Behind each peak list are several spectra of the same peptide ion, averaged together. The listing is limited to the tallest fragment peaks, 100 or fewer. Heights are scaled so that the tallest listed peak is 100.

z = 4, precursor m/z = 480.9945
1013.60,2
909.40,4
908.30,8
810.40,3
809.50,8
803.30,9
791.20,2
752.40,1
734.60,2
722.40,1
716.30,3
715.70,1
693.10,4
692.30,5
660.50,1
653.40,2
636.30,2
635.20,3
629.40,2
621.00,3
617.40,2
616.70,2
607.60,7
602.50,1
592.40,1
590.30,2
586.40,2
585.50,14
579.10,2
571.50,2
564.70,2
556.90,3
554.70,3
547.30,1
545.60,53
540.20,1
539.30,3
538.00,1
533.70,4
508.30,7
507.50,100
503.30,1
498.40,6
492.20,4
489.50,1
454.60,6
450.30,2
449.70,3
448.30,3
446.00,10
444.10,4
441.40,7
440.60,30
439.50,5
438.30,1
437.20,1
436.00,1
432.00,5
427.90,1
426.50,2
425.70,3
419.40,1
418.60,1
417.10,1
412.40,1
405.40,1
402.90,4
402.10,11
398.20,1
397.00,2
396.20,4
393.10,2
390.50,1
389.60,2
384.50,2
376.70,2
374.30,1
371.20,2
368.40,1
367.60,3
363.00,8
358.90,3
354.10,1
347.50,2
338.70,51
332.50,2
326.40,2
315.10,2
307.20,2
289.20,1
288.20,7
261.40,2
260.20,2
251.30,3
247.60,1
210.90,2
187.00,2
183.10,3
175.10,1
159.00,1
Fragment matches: 492.20 is y_4 | 716.30 is y_6 +SH | 803.30 is y_7 +S | 402.10 is y_7++ | 507.50 is y_9++ +PI | 338.70 is y_9+++ | 556.90 is y_10++ +V | 585.50 is y_11++ +G | 692.30 is y_13++ +DV | 545.60 is y_15+++ +LH | 288.20 is b_2 +TW | 908.30 is b_8 | 446.00 is b_8-H2O++ | 909.40 is b_8 iso1
Likeliest peptide: TWLHDVGVPISSHESTR
P(correct): 99%
PTMs: none
Formula: C84H129N25O27
Calculated monoisotopic mass: 1919.9490 Da
Share of listed intensity explained: 54%
Bonds covered: 8 of 16
Protein match: Stress response protein ish1 (ish1, Q9Y7X6)
Protein positions: 197-213
Taxon: Schizosaccharomyces pombe
Stretches of unproven order: T1-W2, L3-H4, D5-V6, P9-I10, S12-H13, E14-R17

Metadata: The sample is from Schizosaccharomyces pombe. Precursor fragmentation: CID. The fragment scans are low resolution (about ±0.5 m/z).